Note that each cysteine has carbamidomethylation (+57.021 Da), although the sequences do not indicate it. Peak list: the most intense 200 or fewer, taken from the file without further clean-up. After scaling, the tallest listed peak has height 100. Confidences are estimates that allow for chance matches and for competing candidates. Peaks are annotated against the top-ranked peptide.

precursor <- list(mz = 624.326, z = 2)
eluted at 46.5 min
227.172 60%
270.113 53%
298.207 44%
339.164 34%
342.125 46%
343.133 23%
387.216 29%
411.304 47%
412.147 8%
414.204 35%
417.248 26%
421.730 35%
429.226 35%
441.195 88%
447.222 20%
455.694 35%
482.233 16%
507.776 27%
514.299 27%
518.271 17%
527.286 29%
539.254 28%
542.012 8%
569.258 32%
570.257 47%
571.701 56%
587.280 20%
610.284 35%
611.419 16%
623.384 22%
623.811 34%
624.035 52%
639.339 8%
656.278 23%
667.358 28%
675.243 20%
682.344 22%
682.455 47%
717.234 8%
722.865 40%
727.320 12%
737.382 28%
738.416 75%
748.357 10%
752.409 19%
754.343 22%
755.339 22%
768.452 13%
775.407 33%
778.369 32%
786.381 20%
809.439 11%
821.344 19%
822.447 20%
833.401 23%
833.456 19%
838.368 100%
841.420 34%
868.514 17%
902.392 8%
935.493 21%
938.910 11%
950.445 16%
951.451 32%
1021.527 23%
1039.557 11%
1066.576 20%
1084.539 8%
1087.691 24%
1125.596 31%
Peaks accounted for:
m/z 950.445: y8
m/z 227.172: b2 +LL
m/z 298.207: b3 +A
m/z 411.304: b4 +L
m/z 752.409: b7 +PDE
m/z 1066.576: b10 +VQS
m/z 833.456: b8-H2O
Peptide: LLALPDEVQSY, probability 0.45 or another sequence or form, probability 0.55
Observed mass: 1246.637 Da

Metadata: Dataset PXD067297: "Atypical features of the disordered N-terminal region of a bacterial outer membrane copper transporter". organism=Caulobacter vibrioides NA1000. Experimental condition: strain: NA1000; medium: PYE. Peptides were generated by digestion with trypsin. Spectra from timsTOF Pro.